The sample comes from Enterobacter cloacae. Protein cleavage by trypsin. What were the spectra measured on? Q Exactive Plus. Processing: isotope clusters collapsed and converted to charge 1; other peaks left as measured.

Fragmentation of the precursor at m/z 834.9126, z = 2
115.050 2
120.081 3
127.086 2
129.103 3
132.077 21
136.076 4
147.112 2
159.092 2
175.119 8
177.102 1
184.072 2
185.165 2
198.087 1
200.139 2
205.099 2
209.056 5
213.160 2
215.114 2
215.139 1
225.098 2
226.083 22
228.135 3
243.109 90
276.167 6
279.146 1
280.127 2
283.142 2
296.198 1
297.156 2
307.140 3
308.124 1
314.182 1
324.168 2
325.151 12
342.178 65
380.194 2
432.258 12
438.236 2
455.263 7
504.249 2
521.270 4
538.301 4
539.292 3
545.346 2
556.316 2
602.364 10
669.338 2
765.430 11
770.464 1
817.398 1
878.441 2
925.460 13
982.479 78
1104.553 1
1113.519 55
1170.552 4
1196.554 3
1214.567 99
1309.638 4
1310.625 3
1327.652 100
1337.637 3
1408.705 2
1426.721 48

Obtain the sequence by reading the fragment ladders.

Precursor neutral mass is 1667.811 Da (m/z 834.9126, charge state 2+).

Stepping through the y ions from the C-terminus, beginning from water plus a proton (19.018):
y1 175.119: +156.101 = R
y2 276.167: +101.048 = T
y ion 432.258: +156.091 = possibly R, or G + V
y ion 545.346: +113.088 = L/I
y ion 602.364: +57.018 = G
y ion 765.430: +163.066 = Y
y ion 925.460: +160.030 = C(+57.02)
y ion 982.479: +57.019 = G
y ion 1113.519: +131.040 = M
y ion 1214.567: +101.048 = T
y ion 1327.652: +113.085 = L/I
y ion 1426.721: +99.069 = V
What is left from the last y ion to MH+: 242.10 = possibly N + Q

The b series goes from the N-terminus, and its starting value is a proton (1.007):
b2 243.109: +242.102 = possibly N + Q
b3 342.178: +99.069 = V
b4 455.263: +113.085 = L/I
b5 556.316: +101.053 = T

Partial sequence: (242.102 Da)VLTMGC(+57.02)YGL(156.091 Da)TR. Any L could be I.

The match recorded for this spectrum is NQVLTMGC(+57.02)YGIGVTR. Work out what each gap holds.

NQ accounts for the 242.102 gap (calc. 242.102).
GV accounts for the 156.091 gap (calc. 156.090).
Its calculated mass is 1667.812 Da, and the precursor gives 1667.811.

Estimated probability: 0.99
Matched peaks: imm. Y = 136.076 | y1 = 175.119 | internal VL-CO = 185.165 | internal QV-CO = 200.139 | internal VL = 213.160 | a2 = 215.114 | internal LT = 215.139 | b2-H2O = 225.098 | b2-NH3 = 226.083 | internal QV = 228.135 | b2 = 243.109 | y2 = 276.167 | a3 = 314.182 | b3-H2O = 324.168 | b3-NH3 = 325.151 | b3 = 342.178 | y4 = 432.258 | b4-NH3 = 438.236 | b4 = 455.263 | b5-H2O = 538.301 | y5 = 545.346 | b5 = 556.316 | y6 = 602.364 | b6-H2O = 669.338 | y7 = 765.430 | y8 = 925.460 | y9 = 982.479 | y10 = 1113.519 | y11-H2O = 1196.554 | y11 = 1214.567 | y12-H2O = 1309.638 | y12-NH3 = 1310.625 | y12 = 1327.652 | y13-H2O = 1408.705 | y13 = 1426.721